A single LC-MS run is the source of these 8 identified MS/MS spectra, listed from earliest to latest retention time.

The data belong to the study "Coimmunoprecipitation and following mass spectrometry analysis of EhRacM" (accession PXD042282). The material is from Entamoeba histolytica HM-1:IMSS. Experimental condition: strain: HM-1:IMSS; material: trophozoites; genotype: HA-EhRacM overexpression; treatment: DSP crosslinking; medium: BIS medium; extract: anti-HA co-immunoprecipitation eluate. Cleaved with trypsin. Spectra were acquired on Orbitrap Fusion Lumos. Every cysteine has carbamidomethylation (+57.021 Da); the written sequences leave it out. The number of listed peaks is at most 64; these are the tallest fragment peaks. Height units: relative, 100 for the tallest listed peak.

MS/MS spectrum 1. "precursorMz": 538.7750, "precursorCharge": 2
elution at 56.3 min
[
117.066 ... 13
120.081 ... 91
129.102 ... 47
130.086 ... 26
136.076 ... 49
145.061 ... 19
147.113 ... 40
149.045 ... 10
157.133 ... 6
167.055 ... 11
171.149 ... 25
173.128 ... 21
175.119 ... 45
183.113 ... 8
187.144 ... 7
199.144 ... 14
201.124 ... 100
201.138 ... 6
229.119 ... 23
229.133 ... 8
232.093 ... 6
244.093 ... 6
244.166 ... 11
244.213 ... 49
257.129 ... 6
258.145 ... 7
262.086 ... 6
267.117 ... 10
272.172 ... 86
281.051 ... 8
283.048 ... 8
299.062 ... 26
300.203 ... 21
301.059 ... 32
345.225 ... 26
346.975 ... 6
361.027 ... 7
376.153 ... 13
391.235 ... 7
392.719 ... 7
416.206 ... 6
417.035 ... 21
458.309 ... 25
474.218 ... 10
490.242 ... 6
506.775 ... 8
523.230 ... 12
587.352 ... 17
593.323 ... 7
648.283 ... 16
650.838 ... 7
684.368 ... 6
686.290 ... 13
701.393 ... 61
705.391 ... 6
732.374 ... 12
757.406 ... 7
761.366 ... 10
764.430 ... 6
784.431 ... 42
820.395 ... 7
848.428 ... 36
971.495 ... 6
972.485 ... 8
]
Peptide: DIM[+15.9949]NELGIR (confident)
Fragment ions:
[
117.066 ... 13 "unassigned"
120.081 ... 91 "unassigned"
129.102 ... 47 "unassigned"
130.086 ... 26 "unassigned"
136.076 ... 49 "unassigned"
145.061 ... 19 "unassigned"
147.113 ... 40 "unassigned"
149.045 ... 10 "unassigned"
157.133 ... 6 "unassigned"
167.055 ... 11 "unassigned"
171.149 ... 25 "unassigned"
173.128 ... 21 "unassigned"
175.119 ... 45 "y1"
183.113 ... 8 "unassigned"
187.144 ... 7 "unassigned"
199.144 ... 14 "unassigned"
201.124 ... 100 "a2"
201.138 ... 6 "unassigned"
229.119 ... 23 "b2"
229.133 ... 8 "unassigned"
232.093 ... 6 "unassigned"
244.093 ... 6 "unassigned"
244.166 ... 11 "unassigned"
244.213 ... 49 "unassigned"
257.129 ... 6 "unassigned"
258.145 ... 7 "unassigned"
262.086 ... 6 "unassigned"
267.117 ... 10 "unassigned"
272.172 ... 86 "unassigned"
281.051 ... 8 "unassigned"
283.048 ... 8 "unassigned"
299.062 ... 26 "unassigned"
300.203 ... 21 "unassigned"
301.059 ... 32 "unassigned"
345.225 ... 26 "y3"
346.975 ... 6 "unassigned"
361.027 ... 7 "unassigned"
376.153 ... 13 "b3"
391.235 ... 7 "unassigned"
392.719 ... 7 "unassigned"
416.206 ... 6 "y7-NH3^2"
417.035 ... 21 "unassigned"
458.309 ... 25 "y4"
474.218 ... 10 "unassigned"
490.242 ... 6 "unassigned"
506.775 ... 8 "prec-CH4SO^2"
523.230 ... 12 "unassigned"
587.352 ... 17 "y5"
593.323 ... 7 "unassigned"
648.283 ... 16 "unassigned"
650.838 ... 7 "unassigned"
684.368 ... 6 "y6-NH3"
686.290 ... 13 "unassigned"
701.393 ... 61 "y6"
705.391 ... 6 "unassigned"
732.374 ... 12 "unassigned"
757.406 ... 7 "unassigned"
761.366 ... 10 "unassigned"
764.430 ... 6 "unassigned"
784.431 ... 42 "y7-CH4SO"
820.395 ... 7 "unassigned"
848.428 ... 36 "y7"
971.495 ... 6 "unassigned"
972.485 ... 8 "unassigned"
]

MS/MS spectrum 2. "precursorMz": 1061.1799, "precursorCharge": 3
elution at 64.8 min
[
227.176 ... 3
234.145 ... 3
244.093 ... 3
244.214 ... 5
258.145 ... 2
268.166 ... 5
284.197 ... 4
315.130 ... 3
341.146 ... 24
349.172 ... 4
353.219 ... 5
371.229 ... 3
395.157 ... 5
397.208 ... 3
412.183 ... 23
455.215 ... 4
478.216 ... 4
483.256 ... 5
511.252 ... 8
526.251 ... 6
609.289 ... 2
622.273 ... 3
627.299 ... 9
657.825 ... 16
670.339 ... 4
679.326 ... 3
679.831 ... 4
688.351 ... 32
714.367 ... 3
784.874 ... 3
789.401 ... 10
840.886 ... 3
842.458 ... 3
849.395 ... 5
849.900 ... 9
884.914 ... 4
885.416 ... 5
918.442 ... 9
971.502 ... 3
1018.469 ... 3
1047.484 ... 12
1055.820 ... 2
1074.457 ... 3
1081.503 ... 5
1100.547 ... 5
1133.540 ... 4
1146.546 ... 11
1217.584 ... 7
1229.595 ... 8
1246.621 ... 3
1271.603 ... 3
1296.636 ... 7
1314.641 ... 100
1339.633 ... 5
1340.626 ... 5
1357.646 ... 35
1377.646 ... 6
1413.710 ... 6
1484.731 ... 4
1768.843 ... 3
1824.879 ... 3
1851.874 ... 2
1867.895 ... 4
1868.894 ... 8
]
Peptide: LGLSLDDKEEEQPNEAVPAVEETPIEDSK (confident)
Fragment ions:
[
227.176 ... 3 "unassigned"
234.145 ... 3 "y2"
244.093 ... 3 "internal NE"
244.214 ... 5 "unassigned"
258.145 ... 2 "internal KE"
268.166 ... 5 "internal AVP"
284.197 ... 4 "b3"
315.130 ... 3 "internal NEA"
341.146 ... 24 "internal PNE"
349.172 ... 4 "y3"
353.219 ... 5 "b4-H2O"
371.229 ... 3 "b4"
395.157 ... 5 "unassigned"
397.208 ... 3 "internal EAVP"
412.183 ... 23 "internal PNEA"
455.215 ... 4 "internal PIED"
478.216 ... 4 "y4"
483.256 ... 5 "unassigned"
511.252 ... 8 "internal PNEAV"
526.251 ... 6 "internal PAVEE"
609.289 ... 2 "unassigned"
622.273 ... 3 "unassigned"
627.299 ... 9 "internal PAVEET"
657.825 ... 16 "y12^2"
670.339 ... 4 "y6-H2O"
679.326 ... 3 "b12^2"
679.831 ... 4 "b12^2+i"
688.351 ... 32 "y6"
714.367 ... 3 "b7"
784.874 ... 3 "b14^2"
789.401 ... 10 "y7"
840.886 ... 3 "b15-NH3^2"
842.458 ... 3 "b8"
849.395 ... 5 "b15^2"
849.900 ... 9 "b15^2+i"
884.914 ... 4 "b16^2"
885.416 ... 5 "b16^2+i"
918.442 ... 9 "y8"
971.502 ... 3 "b9"
1018.469 ... 3 "unassigned"
1047.484 ... 12 "y9"
1055.820 ... 2 "unassigned"
1074.457 ... 3 "unassigned"
1081.503 ... 5 "unassigned"
1100.547 ... 5 "b10"
1133.540 ... 4 "unassigned"
1146.546 ... 11 "y10"
1217.584 ... 7 "y11"
1229.595 ... 8 "b11"
1246.621 ... 3 "unassigned"
1271.603 ... 3 "unassigned"
1296.636 ... 7 "y12-H2O"
1314.641 ... 100 "y12"
1339.633 ... 5 "b12-H2O"
1340.626 ... 5 "b12-NH3"
1357.646 ... 35 "b12"
1377.646 ... 6 "unassigned"
1413.710 ... 6 "y13"
1484.731 ... 4 "unassigned"
1768.843 ... 3 "unassigned"
1824.879 ... 3 "y17"
1851.874 ... 2 "unassigned"
1867.895 ... 4 "b17"
1868.894 ... 8 "b17+i"
]

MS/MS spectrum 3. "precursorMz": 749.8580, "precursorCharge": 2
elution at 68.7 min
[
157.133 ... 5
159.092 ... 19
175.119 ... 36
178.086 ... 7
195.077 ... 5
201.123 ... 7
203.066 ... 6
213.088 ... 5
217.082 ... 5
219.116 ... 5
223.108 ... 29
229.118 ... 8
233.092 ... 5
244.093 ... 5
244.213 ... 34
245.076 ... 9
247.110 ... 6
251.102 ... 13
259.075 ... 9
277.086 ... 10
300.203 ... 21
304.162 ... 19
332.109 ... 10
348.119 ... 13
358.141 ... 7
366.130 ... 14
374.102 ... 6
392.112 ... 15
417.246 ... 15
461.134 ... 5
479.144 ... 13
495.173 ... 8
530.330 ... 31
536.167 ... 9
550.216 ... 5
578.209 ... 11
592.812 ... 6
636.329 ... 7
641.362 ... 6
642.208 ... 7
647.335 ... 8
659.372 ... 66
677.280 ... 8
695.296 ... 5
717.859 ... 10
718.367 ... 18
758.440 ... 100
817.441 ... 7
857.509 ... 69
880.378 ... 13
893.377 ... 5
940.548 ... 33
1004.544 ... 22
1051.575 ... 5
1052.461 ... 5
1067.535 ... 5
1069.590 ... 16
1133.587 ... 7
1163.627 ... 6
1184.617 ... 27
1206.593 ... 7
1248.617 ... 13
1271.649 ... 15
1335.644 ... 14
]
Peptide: YSDEM[+15.9949]VVELIER (confident)
Fragment ions:
[
157.133 ... 5 "unassigned"
159.092 ... 19 "unassigned"
175.119 ... 36 "y1"
178.086 ... 7 "unassigned"
195.077 ... 5 "unassigned"
201.123 ... 7 "internal VE-CO"
203.066 ... 6 "internal SD"
213.088 ... 5 "unassigned"
217.082 ... 5 "internal DE-CO"
219.116 ... 5 "internal M[+15.9949]V-CO"
223.108 ... 29 "a2"
229.118 ... 8 "internal VE"
233.092 ... 5 "b2-H2O"
244.093 ... 5 "unassigned"
244.213 ... 34 "unassigned"
245.076 ... 9 "internal DE"
247.110 ... 6 "internal M[+15.9949]V"
251.102 ... 13 "b2"
259.075 ... 9 "internal EM[+15.9949]-H2O"
277.086 ... 10 "internal EM[+15.9949]"
300.203 ... 21 "unassigned"
304.162 ... 19 "y2"
332.109 ... 10 "internal SDE"
348.119 ... 13 "b3-H2O"
358.141 ... 7 "unassigned"
366.130 ... 14 "b3"
374.102 ... 6 "internal DEM[+15.9949]-H2O"
392.112 ... 15 "internal DEM[+15.9949]"
417.246 ... 15 "y3"
461.134 ... 5 "unassigned"
479.144 ... 13 "internal SDEM[+15.9949]"
495.173 ... 8 "b4"
530.330 ... 31 "y4"
536.167 ... 9 "unassigned"
550.216 ... 5 "unassigned"
578.209 ... 11 "b5-CH4SO"
592.812 ... 6 "unassigned"
636.329 ... 7 "unassigned"
641.362 ... 6 "y5-H2O"
642.208 ... 7 "b5"
647.335 ... 8 "unassigned"
659.372 ... 66 "y5"
677.280 ... 8 "b6-CH4SO"
695.296 ... 5 "unassigned"
717.859 ... 10 "prec-CH4SO^2"
718.367 ... 18 "unassigned"
758.440 ... 100 "y6"
817.441 ... 7 "unassigned"
857.509 ... 69 "y7"
880.378 ... 13 "unassigned"
893.377 ... 5 "unassigned"
940.548 ... 33 "y8-CH4SO"
1004.544 ... 22 "y8"
1051.575 ... 5 "unassigned"
1052.461 ... 5 "unassigned"
1067.535 ... 5 "unassigned"
1069.590 ... 16 "y9-CH4SO"
1133.587 ... 7 "y9"
1163.627 ... 6 "unassigned"
1184.617 ... 27 "y10-CH4SO"
1206.593 ... 7 "unassigned"
1248.617 ... 13 "y10"
1271.649 ... 15 "y11-CH4SO"
1335.644 ... 14 "y11"
]

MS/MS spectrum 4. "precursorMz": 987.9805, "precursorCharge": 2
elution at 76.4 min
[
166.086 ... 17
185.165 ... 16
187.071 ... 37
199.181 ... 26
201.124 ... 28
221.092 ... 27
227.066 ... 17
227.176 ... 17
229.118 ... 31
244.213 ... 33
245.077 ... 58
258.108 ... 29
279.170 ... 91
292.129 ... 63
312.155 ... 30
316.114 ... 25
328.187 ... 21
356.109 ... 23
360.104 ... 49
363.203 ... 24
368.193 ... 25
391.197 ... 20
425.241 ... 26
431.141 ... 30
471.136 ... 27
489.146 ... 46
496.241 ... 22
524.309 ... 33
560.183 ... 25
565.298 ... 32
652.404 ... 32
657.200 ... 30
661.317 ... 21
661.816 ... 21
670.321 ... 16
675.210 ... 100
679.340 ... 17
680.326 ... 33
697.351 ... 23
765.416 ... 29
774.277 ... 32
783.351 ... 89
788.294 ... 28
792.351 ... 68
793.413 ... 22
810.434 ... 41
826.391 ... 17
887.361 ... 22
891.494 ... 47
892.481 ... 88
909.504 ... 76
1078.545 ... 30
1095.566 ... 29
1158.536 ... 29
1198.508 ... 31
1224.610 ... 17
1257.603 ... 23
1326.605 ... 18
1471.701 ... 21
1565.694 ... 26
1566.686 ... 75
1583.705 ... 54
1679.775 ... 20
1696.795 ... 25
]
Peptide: QEKPVDLVGEEDEDIIF (confident)
Fragment ions:
[
166.086 ... 17 "y1"
185.165 ... 16 "unassigned"
187.071 ... 37 "internal GE"
199.181 ... 26 "internal II-CO"
201.124 ... 28 "internal DL-CO"
221.092 ... 27 "unassigned"
227.066 ... 17 "internal ED-H2O"
227.176 ... 17 "internal II"
229.118 ... 31 "internal DL"
244.213 ... 33 "unassigned"
245.077 ... 58 "internal ED"
258.108 ... 29 "b2"
279.170 ... 91 "y2"
292.129 ... 63 "unassigned"
312.155 ... 30 "internal PVD"
316.114 ... 25 "internal GEE"
328.187 ... 21 "internal VDL"
356.109 ... 23 "unassigned"
360.104 ... 49 "internal DED"
363.203 ... 24 "unassigned"
368.193 ... 25 "b3-H2O"
391.197 ... 20 "unassigned"
425.241 ... 26 "internal PVDL"
431.141 ... 30 "internal GEED"
471.136 ... 27 "unassigned"
489.146 ... 46 "internal EDED"
496.241 ... 22 "unassigned"
524.309 ... 33 "internal PVDLV"
560.183 ... 25 "unassigned"
565.298 ... 32 "b5-NH3"
652.404 ... 32 "unassigned"
657.200 ... 30 "unassigned"
661.317 ... 21 "b12-H2O^2"
661.816 ... 21 "b12-H2O^2+i"
670.321 ... 16 "b12^2"
675.210 ... 100 "unassigned"
679.340 ... 17 "b6-H2O"
680.326 ... 33 "b6-NH3"
697.351 ... 23 "b6"
765.416 ... 29 "unassigned"
774.277 ... 32 "unassigned"
783.351 ... 89 "b14-H2O^2"
788.294 ... 28 "unassigned"
792.351 ... 68 "b14^2"
793.413 ... 22 "b7-NH3"
810.434 ... 41 "b7"
826.391 ... 17 "unassigned"
887.361 ... 22 "unassigned"
891.494 ... 47 "b8-H2O"
892.481 ... 88 "b8-NH3"
909.504 ... 76 "b8"
1078.545 ... 30 "b10-NH3"
1095.566 ... 29 "b10"
1158.536 ... 29 "unassigned"
1198.508 ... 31 "unassigned"
1224.610 ... 17 "b11"
1257.603 ... 23 "unassigned"
1326.605 ... 18 "unassigned"
1471.701 ... 21 "unassigned"
1565.694 ... 26 "b14-H2O"
1566.686 ... 75 "b14-NH3"
1583.705 ... 54 "b14"
1679.775 ... 20 "b15-NH3"
1696.795 ... 25 "b15"
]

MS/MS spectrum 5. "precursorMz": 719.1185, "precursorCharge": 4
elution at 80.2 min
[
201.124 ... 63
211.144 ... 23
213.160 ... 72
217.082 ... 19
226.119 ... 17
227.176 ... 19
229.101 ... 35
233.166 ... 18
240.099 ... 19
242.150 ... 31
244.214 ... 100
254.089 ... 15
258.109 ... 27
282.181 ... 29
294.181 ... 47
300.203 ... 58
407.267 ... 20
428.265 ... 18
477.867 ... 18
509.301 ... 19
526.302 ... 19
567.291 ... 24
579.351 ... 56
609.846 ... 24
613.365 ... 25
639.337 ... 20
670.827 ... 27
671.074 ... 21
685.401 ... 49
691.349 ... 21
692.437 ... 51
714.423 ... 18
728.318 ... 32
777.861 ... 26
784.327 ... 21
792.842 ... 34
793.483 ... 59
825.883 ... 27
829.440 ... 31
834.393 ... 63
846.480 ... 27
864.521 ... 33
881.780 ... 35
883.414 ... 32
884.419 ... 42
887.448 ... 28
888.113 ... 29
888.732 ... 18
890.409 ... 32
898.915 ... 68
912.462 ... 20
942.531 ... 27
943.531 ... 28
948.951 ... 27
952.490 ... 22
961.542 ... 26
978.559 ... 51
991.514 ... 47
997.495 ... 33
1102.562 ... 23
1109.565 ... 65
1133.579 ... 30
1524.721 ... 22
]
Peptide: LVSLGPHYHEFTGNDEVNATITALFK (fairly confident)
Fragment ions:
[
201.124 ... 63 "unassigned"
211.144 ... 23 "unassigned"
213.160 ... 72 "b2"
217.082 ... 19 "unassigned"
226.119 ... 17 "unassigned"
227.176 ... 19 "unassigned"
229.101 ... 35 "unassigned"
233.166 ... 18 "unassigned"
240.099 ... 19 "unassigned"
242.150 ... 31 "unassigned"
244.214 ... 100 "unassigned"
254.089 ... 15 "unassigned"
258.109 ... 27 "unassigned"
282.181 ... 29 "b3-H2O"
294.181 ... 47 "y2"
300.203 ... 58 "unassigned"
407.267 ... 20 "y3"
428.265 ... 18 "unassigned"
477.867 ... 18 "unassigned"
509.301 ... 19 "unassigned"
526.302 ... 19 "unassigned"
567.291 ... 24 "b10^2"
579.351 ... 56 "y5"
609.846 ... 24 "unassigned"
613.365 ... 25 "unassigned"
639.337 ... 20 "unassigned"
670.827 ... 27 "unassigned"
671.074 ... 21 "unassigned"
685.401 ... 49 "unassigned"
691.349 ... 21 "b12^2"
692.437 ... 51 "y6"
714.423 ... 18 "unassigned"
728.318 ... 32 "unassigned"
777.861 ... 26 "unassigned"
784.327 ... 21 "unassigned"
792.842 ... 34 "unassigned"
793.483 ... 59 "y7"
825.883 ... 27 "b15-NH3^2"
829.440 ... 31 "unassigned"
834.393 ... 63 "b15^2"
846.480 ... 27 "unassigned"
864.521 ... 33 "y8"
881.780 ... 35 "unassigned"
883.414 ... 32 "unassigned"
884.419 ... 42 "unassigned"
887.448 ... 28 "unassigned"
888.113 ... 29 "unassigned"
888.732 ... 18 "unassigned"
890.409 ... 32 "b16-NH3^2"
898.915 ... 68 "b16^2"
912.462 ... 20 "unassigned"
942.531 ... 27 "unassigned"
943.531 ... 28 "unassigned"
948.951 ... 27 "unassigned"
952.490 ... 22 "unassigned"
961.542 ... 26 "y9-NH3"
978.559 ... 51 "y9"
991.514 ... 47 "unassigned"
997.495 ... 33 "unassigned"
1102.562 ... 23 "unassigned"
1109.565 ... 65 "unassigned"
1133.579 ... 30 "b10"
1524.721 ... 22 "unassigned"
]

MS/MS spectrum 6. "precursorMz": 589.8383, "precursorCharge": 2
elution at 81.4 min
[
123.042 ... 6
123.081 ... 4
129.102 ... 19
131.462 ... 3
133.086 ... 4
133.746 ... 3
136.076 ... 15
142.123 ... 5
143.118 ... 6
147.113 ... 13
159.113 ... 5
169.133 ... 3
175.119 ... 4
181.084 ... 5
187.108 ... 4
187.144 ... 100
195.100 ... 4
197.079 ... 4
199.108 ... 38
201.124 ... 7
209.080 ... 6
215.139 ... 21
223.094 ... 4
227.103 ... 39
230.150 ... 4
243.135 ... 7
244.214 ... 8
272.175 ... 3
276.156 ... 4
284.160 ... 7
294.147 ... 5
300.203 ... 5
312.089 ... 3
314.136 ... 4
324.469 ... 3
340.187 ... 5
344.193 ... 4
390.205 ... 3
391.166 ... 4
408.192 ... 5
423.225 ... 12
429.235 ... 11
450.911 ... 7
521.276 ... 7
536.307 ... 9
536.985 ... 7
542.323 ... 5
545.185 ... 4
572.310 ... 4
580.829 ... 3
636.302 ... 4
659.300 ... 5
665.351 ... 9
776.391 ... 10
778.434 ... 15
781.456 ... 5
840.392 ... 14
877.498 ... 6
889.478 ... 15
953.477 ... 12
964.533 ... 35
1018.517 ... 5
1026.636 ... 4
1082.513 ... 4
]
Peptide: TLSVIELFEK (confident)
Fragment ions:
[
123.042 ... 6 "unassigned"
123.081 ... 4 "unassigned"
129.102 ... 19 "y1-H2O"
131.462 ... 3 "unassigned"
133.086 ... 4 "unassigned"
133.746 ... 3 "unassigned"
136.076 ... 15 "unassigned"
142.123 ... 5 "unassigned"
143.118 ... 6 "unassigned"
147.113 ... 13 "y1"
159.113 ... 5 "unassigned"
169.133 ... 3 "unassigned"
175.119 ... 4 "unassigned"
181.084 ... 5 "unassigned"
187.108 ... 4 "unassigned"
187.144 ... 100 "a2"
195.100 ... 4 "unassigned"
197.079 ... 4 "unassigned"
199.108 ... 38 "unassigned"
201.124 ... 7 "unassigned"
209.080 ... 6 "unassigned"
215.139 ... 21 "b2"
223.094 ... 4 "unassigned"
227.103 ... 39 "unassigned"
230.150 ... 4 "unassigned"
243.135 ... 7 "unassigned"
244.214 ... 8 "unassigned"
272.175 ... 3 "unassigned"
276.156 ... 4 "y2"
284.160 ... 7 "b3-H2O"
294.147 ... 5 "unassigned"
300.203 ... 5 "unassigned"
312.089 ... 3 "unassigned"
314.136 ... 4 "unassigned"
324.469 ... 3 "unassigned"
340.187 ... 5 "unassigned"
344.193 ... 4 "unassigned"
390.205 ... 3 "internal ELF"
391.166 ... 4 "unassigned"
408.192 ... 5 "unassigned"
423.225 ... 12 "y3"
429.235 ... 11 "internal SVIE"
450.911 ... 7 "unassigned"
521.276 ... 7 "unassigned"
536.307 ... 9 "y4"
536.985 ... 7 "unassigned"
542.323 ... 5 "unassigned"
545.185 ... 4 "unassigned"
572.310 ... 4 "unassigned"
580.829 ... 3 "prec-H2O^2"
636.302 ... 4 "unassigned"
659.300 ... 5 "unassigned"
665.351 ... 9 "y5"
776.391 ... 10 "unassigned"
778.434 ... 15 "y6"
781.456 ... 5 "unassigned"
840.392 ... 14 "unassigned"
877.498 ... 6 "y7"
889.478 ... 15 "unassigned"
953.477 ... 12 "unassigned"
964.533 ... 35 "y8"
1018.517 ... 5 "unassigned"
1026.636 ... 4 "unassigned"
1082.513 ... 4 "unassigned"
]

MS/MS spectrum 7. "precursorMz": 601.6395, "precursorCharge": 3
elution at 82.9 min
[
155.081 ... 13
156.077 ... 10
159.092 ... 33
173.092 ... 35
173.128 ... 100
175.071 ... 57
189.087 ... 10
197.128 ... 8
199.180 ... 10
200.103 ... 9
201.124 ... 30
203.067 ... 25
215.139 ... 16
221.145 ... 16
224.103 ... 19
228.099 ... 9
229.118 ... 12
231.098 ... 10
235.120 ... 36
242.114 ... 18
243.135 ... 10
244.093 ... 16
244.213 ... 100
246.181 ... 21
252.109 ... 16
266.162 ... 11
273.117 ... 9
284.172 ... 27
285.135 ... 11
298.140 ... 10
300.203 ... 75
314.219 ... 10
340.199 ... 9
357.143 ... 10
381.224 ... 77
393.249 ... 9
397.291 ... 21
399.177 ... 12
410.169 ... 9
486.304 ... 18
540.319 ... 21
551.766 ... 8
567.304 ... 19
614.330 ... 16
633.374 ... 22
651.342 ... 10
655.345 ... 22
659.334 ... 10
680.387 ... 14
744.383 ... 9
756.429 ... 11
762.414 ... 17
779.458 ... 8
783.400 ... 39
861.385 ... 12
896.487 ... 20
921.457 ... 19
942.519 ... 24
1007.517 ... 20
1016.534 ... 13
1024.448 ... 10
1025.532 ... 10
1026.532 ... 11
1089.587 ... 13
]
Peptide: DSLFNHFYVLWPHK (confident)
Fragment ions:
[
155.081 ... 13 "unassigned"
156.077 ... 10 "unassigned"
159.092 ... 33 "imm W"
173.092 ... 35 "unassigned"
173.128 ... 100 "unassigned"
175.071 ... 57 "a2"
189.087 ... 10 "unassigned"
197.128 ... 8 "unassigned"
199.180 ... 10 "unassigned"
200.103 ... 9 "unassigned"
201.124 ... 30 "unassigned"
203.067 ... 25 "b2"
215.139 ... 16 "unassigned"
221.145 ... 16 "unassigned"
224.103 ... 19 "unassigned"
228.099 ... 9 "unassigned"
229.118 ... 12 "unassigned"
231.098 ... 10 "unassigned"
235.120 ... 36 "unassigned"
242.114 ... 18 "unassigned"
243.135 ... 10 "unassigned"
244.093 ... 16 "unassigned"
244.213 ... 100 "unassigned"
246.181 ... 21 "unassigned"
252.109 ... 16 "unassigned"
266.162 ... 11 "y2-H2O"
273.117 ... 9 "unassigned"
284.172 ... 27 "y2"
285.135 ... 11 "unassigned"
298.140 ... 10 "b3-H2O"
300.203 ... 75 "unassigned"
314.219 ... 10 "unassigned"
340.199 ... 9 "unassigned"
357.143 ... 10 "unassigned"
381.224 ... 77 "y3"
393.249 ... 9 "unassigned"
397.291 ... 21 "unassigned"
399.177 ... 12 "internal FNH"
410.169 ... 9 "unassigned"
486.304 ... 18 "unassigned"
540.319 ... 21 "unassigned"
551.766 ... 8 "unassigned"
567.304 ... 19 "y4"
614.330 ... 16 "unassigned"
633.374 ... 22 "unassigned"
651.342 ... 10 "unassigned"
655.345 ... 22 "unassigned"
659.334 ... 10 "unassigned"
680.387 ... 14 "y5"
744.383 ... 9 "y11^2"
756.429 ... 11 "unassigned"
762.414 ... 17 "unassigned"
779.458 ... 8 "y6"
783.400 ... 39 "unassigned"
861.385 ... 12 "b7"
896.487 ... 20 "unassigned"
921.457 ... 19 "unassigned"
942.519 ... 24 "y7"
1007.517 ... 20 "unassigned"
1016.534 ... 13 "unassigned"
1024.448 ... 10 "b8"
1025.532 ... 10 "unassigned"
1026.532 ... 11 "unassigned"
1089.587 ... 13 "y8"
]

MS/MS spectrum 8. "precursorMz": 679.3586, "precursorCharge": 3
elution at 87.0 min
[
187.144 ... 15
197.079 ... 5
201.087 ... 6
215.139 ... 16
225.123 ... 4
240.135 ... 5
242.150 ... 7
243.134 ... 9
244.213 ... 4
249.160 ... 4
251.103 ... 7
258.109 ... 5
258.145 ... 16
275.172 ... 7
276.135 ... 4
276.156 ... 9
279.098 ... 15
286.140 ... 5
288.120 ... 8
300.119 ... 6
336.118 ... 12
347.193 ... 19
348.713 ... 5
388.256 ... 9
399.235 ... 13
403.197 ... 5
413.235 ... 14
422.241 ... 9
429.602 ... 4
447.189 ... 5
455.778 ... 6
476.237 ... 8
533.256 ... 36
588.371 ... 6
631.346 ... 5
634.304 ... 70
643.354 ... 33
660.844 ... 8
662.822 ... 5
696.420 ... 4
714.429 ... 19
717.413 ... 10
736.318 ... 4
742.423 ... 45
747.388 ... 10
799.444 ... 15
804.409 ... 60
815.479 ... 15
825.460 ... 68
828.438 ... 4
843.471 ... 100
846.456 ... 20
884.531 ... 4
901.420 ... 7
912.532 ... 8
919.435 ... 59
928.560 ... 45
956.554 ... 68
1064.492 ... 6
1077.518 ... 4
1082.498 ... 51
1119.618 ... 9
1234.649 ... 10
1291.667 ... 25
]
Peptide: ELLQFPSDFIEETVIQK (fairly confident)
Fragment ions:
[
187.144 ... 15 "unassigned"
197.079 ... 5 "unassigned"
201.087 ... 6 "unassigned"
215.139 ... 16 "a2"
225.123 ... 4 "b2-H2O"
240.135 ... 5 "unassigned"
242.150 ... 7 "unassigned"
243.134 ... 9 "b2"
244.213 ... 4 "unassigned"
249.160 ... 4 "unassigned"
251.103 ... 7 "unassigned"
258.109 ... 5 "unassigned"
258.145 ... 16 "y2-NH3"
275.172 ... 7 "y2"
276.135 ... 4 "unassigned"
276.156 ... 9 "unassigned"
279.098 ... 15 "unassigned"
286.140 ... 5 "unassigned"
288.120 ... 8 "unassigned"
300.119 ... 6 "unassigned"
336.118 ... 12 "unassigned"
347.193 ... 19 "unassigned"
348.713 ... 5 "unassigned"
388.256 ... 9 "y3"
399.235 ... 13 "unassigned"
403.197 ... 5 "unassigned"
413.235 ... 14 "unassigned"
422.241 ... 9 "unassigned"
429.602 ... 4 "unassigned"
447.189 ... 5 "unassigned"
455.778 ... 6 "unassigned"
476.237 ... 8 "unassigned"
533.256 ... 36 "unassigned"
588.371 ... 6 "y5"
631.346 ... 5 "b5"
634.304 ... 70 "unassigned"
643.354 ... 33 "unassigned"
660.844 ... 8 "unassigned"
662.822 ... 5 "unassigned"
696.420 ... 4 "unassigned"
714.429 ... 19 "unassigned"
717.413 ... 10 "y6"
736.318 ... 4 "unassigned"
742.423 ... 45 "unassigned"
747.388 ... 10 "unassigned"
799.444 ... 15 "unassigned"
804.409 ... 60 "unassigned"
815.479 ... 15 "unassigned"
825.460 ... 68 "unassigned"
828.438 ... 4 "y7-H2O"
843.471 ... 100 "unassigned"
846.456 ... 20 "y7"
884.531 ... 4 "unassigned"
901.420 ... 7 "unassigned"
912.532 ... 8 "unassigned"
919.435 ... 59 "unassigned"
928.560 ... 45 "unassigned"
956.554 ... 68 "unassigned"
1064.492 ... 6 "unassigned"
1077.518 ... 4 "b9"
1082.498 ... 51 "unassigned"
1119.618 ... 9 "unassigned"
1234.649 ... 10 "unassigned"
1291.667 ... 25 "unassigned"
]